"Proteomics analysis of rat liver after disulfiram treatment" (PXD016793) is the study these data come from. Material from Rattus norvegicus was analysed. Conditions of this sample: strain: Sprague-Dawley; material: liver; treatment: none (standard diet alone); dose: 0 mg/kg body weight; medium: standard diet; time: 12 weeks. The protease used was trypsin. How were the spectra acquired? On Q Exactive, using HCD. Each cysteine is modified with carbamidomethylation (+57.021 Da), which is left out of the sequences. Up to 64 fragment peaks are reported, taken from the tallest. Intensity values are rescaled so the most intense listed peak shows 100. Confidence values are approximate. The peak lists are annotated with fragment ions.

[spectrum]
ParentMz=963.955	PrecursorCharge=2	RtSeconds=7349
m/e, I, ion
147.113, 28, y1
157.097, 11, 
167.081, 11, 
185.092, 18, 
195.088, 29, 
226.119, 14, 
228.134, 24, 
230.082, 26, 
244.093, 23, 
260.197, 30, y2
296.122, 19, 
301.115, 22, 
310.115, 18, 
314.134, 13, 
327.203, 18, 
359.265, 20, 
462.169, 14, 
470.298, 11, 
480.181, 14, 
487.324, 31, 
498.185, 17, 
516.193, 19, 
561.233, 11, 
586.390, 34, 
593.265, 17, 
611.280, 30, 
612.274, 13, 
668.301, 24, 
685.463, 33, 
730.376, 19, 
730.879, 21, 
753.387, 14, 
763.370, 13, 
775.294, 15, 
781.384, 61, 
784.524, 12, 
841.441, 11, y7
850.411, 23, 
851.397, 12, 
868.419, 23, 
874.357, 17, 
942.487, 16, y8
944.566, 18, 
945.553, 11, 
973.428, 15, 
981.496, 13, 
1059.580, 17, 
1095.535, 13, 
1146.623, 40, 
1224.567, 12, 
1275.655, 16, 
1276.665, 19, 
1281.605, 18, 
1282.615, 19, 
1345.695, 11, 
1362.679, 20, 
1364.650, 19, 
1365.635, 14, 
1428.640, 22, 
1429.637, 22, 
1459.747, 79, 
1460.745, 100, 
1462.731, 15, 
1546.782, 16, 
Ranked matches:
1. YM(ox)GGFADNITFTSVM(ox)LK (strong, 90%)
Mods: oxidation on M2 and oxidation on M15
Share of listed intensity explained: 6%
Backbone bonds with an ion: 4 of 16
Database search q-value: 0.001
Precursor neutral mass: 1925.895 Da
Order not shown by the fragments: Y1-I9, F11-M15